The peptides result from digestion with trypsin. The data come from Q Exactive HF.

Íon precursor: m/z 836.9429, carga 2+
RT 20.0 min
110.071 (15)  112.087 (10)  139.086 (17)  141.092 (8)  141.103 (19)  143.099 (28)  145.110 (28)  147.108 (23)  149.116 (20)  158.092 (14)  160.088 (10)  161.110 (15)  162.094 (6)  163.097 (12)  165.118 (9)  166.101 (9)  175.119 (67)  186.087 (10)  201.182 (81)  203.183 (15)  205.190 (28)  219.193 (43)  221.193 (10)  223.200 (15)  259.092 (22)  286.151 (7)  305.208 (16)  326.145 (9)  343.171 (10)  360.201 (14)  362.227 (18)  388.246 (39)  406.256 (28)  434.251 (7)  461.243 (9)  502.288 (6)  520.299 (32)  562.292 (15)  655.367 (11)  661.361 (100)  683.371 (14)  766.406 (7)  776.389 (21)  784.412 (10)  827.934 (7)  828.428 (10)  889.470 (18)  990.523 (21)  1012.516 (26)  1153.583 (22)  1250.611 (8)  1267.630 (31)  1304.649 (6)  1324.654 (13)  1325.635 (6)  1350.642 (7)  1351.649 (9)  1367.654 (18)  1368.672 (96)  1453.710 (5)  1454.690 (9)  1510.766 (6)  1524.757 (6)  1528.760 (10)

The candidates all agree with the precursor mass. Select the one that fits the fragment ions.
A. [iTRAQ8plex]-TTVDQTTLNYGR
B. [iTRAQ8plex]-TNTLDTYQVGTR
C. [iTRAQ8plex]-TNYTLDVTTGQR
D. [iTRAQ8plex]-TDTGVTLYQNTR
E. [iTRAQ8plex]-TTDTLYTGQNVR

C; [iTRAQ8plex]-TNYTLDVTTGQR. Match counts for b and y ions: 3 for A, 5 for B, 15 for C, 3 for D and 3 for E.

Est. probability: 99%
Assigned peaks: 661.361 y6+, 175.119 y1+, 520.299 b2+, 1267.630 y11+, 406.256 b1+, 1012.516 b6+, 1153.583 y10+, 990.523 y9+, 776.389 y7+, 889.470 y8+, 562.292 y5+, 360.201 y3+, 158.092 y1-NH3+, 683.371 b3+, 655.367 a3+, 112.087 imm(R-NH3), 784.412 b4+, 186.087 int(GQ), 343.171 y3-NH3+, 828.428 precursor-NH3++, 461.243 y4+, 1250.611 y11-NH3+, 286.151 y2-NH3+, 766.406 b4-H2O+, 827.934 precursor-H2O++, 502.288 b2-H2O+